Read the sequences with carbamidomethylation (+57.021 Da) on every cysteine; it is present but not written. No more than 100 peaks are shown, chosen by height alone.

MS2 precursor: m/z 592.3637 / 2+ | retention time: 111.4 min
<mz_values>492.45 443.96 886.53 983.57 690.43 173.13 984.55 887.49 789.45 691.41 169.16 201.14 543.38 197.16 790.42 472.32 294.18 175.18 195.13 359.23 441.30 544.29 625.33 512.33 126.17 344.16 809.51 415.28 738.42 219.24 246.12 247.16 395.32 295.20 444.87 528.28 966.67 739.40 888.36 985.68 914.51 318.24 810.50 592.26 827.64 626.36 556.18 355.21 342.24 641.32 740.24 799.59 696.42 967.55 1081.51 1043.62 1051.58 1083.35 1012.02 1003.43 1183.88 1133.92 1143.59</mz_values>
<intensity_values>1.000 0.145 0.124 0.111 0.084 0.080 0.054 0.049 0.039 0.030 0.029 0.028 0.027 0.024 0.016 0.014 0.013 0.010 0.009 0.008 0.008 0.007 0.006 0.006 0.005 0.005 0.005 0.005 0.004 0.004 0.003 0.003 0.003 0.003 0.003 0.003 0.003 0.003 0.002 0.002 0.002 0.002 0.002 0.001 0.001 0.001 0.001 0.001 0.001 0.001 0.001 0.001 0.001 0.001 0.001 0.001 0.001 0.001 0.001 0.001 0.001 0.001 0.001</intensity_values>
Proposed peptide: TVPPVFAIIAR
Reliability: firm
PTMs: none
Calculated mass: 1182.7125 Da
Error: +0.3 ppm
Matched intensity: 90%
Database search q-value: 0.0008
Species: Danio rerio
Specificity: one end was not made by the enzyme
Ion assignments:
mz,ion
173.13,a(2)
201.14,b(2)
443.96,y(8)++
492.45,y(9)++
543.38,y(5)
544.29,y(5) isotope
690.43,y(6)
691.41,y(6) isotope
789.45,y(7)
790.42,y(7) isotope
886.53,y(8)
887.49,y(8) isotope
983.57,y(9)
984.55,y(9) isotope

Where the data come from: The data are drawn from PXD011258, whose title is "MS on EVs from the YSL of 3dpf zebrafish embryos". The sample was prepared from Danio rerio. Sample conditions: material: extracellular vesicles. Peptides were generated by digestion with trypsin. Mass spectrometer: LTQ Orbitrap. Fragmentation method: HCD. Fragment tolerance: 0.5 m/z.